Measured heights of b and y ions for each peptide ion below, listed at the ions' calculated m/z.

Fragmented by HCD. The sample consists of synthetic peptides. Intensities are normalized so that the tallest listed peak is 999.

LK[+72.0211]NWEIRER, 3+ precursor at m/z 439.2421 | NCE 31
peak 175.119 / 226 [y1], peak 287.177 / 205 [y4++], peak 304.162 / 28 [y2], peak 314.207 / 123 [b2], peak 351.698 / 49 [y5++], peak 428.250 / 41 [b3],
peak 444.738 / 110 [y6++], peak 460.263 / 17 [y3], peak 501.759 / 999 [y7++], peak 571.304 / 9 [b8++], peak 573.347 / 47 [y4], peak 601.817 / 909 [y8++],
peak 614.330 / 70 [b4], peak 743.372 / 1 [b5], peak 888.469 / 1 [y6], peak 1002.512 / 1 [y7]

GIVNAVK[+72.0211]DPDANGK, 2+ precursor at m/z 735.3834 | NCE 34
peak 147.113 / 352 [y1], peak 171.113 / 654 [b2], peak 204.134 / 413 [y2], peak 270.181 / 115 [b3], peak 318.177 / 92 [y3], peak 384.224 / 69 [b4],
peak 389.214 / 248 [y4], peak 455.261 / 140 [b5], peak 601.294 / 999 [y6], peak 716.321 / 151 [y7], peak 916.437 / 361 [y8], peak 1015.505 / 111 [y9]

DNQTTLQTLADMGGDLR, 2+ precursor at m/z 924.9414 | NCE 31
peak 175.119 / 999 [y1], peak 230.077 / 94 [b2], peak 288.203 / 442 [y2], peak 358.136 / 154 [b3], peak 459.183 / 143 [b4], peak 460.251 / 45 [y4],
peak 474.234 / 41 [y9++], peak 517.273 / 101 [y5], peak 645.330 / 28 [y12++], peak 648.313 / 260 [y6], peak 763.340 / 17 [y7], peak 834.377 / 350 [y8],
peak 947.461 / 324 [y9], peak 1048.509 / 269 [y10], peak 1176.568 / 253 [y11], peak 1289.652 / 106 [y12], peak 1389.631 / 95 [b13], peak 1390.699 / 194 [y13],
peak 1491.747 / 57 [y14]

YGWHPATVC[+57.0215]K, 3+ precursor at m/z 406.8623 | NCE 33
peak 136.075 / 999 [imm(Y)], peak 147.113 / 212 [y1], peak 307.143 / 315 [y2], peak 338.178 / 66 [y6++], peak 406.212 / 46 [y3], peak 406.708 / 66 [y7++],
peak 507.260 / 67 [y4], peak 578.297 / 66 [y5], peak 675.349 / 348 [y6]

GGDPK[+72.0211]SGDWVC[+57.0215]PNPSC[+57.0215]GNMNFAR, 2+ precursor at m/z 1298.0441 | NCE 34
peak 175.119 / 999 [y1], peak 246.156 / 870 [y2], peak 327.130 / 570 [b4], peak 527.246 / 789 [b5], peak 786.326 / 645 [b8], peak 809.372 / 667 [y7],
peak 972.406 / 479 [b9], peak 1924.789 / 508 [y16]

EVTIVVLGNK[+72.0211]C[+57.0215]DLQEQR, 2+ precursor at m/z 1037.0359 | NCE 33
peak 175.119 / 999 [y1], peak 229.118 / 336 [b2], peak 303.178 / 340 [y2], peak 330.166 / 455 [b3], peak 443.250 / 305 [b4], peak 542.318 / 312 [b5],
peak 560.279 / 309 [y4], peak 673.363 / 592 [y5], peak 949.980 / 749 [b16++], peak 1148.536 / 284 [y8], peak 1319.601 / 217 [y10]

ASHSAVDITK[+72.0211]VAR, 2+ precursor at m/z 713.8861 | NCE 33
peak 159.076 / 65 [b2], peak 175.119 / 240 [y1], peak 246.156 / 70 [y2], peak 296.135 / 278 [b3], peak 345.224 / 52 [y3], peak 383.167 / 171 [b4],
peak 454.204 / 104 [b5], peak 545.341 / 35 [y4], peak 553.273 / 63 [b6], peak 566.322 / 34 [y10++], peak 634.852 / 239 [y11++], peak 646.388 / 109 [y5],
peak 668.300 / 36 [b7], peak 678.367 / 35 [y12++], peak 759.472 / 305 [y6], peak 781.384 / 65 [b8], peak 874.499 / 471 [y7], peak 973.568 / 432 [y8],
peak 1044.605 / 602 [y9], peak 1131.637 / 999 [y10], peak 1268.696 / 34 [y11]

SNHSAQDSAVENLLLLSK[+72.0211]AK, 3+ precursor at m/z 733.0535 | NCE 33
peak 147.113 / 121 [y1], peak 218.150 / 189 [y2], peak 339.141 / 123 [b3], peak 370.652 / 17 [b7++], peak 414.168 / 67 [b8++], peak 418.266 / 364 [y3],
peak 426.173 / 89 [b4], peak 449.686 / 227 [b9++], peak 497.210 / 69 [b5], peak 499.220 / 136 [b10++], peak 505.298 / 734 [y4], peak 563.742 / 84 [b11++],
peak 618.382 / 817 [y5], peak 620.763 / 194 [b12++], peak 625.269 / 158 [b6], peak 677.305 / 319 [b13++], peak 731.466 / 999 [y6], peak 733.847 / 32 [b14++],
peak 740.296 / 185 [b7], peak 827.328 / 122 [b8], peak 844.550 / 867 [y7], peak 898.365 / 598 [b9], peak 957.634 / 133 [y8], peak 997.433 / 423 [b10],
peak 1071.677 / 196 [y9], peak 1126.476 / 102 [b11], peak 1200.720 / 137 [y10], peak 1240.519 / 229 [b12], peak 1299.788 / 25 [y11], peak 1353.603 / 58 [b13],
peak 1466.687 / 27 [b14]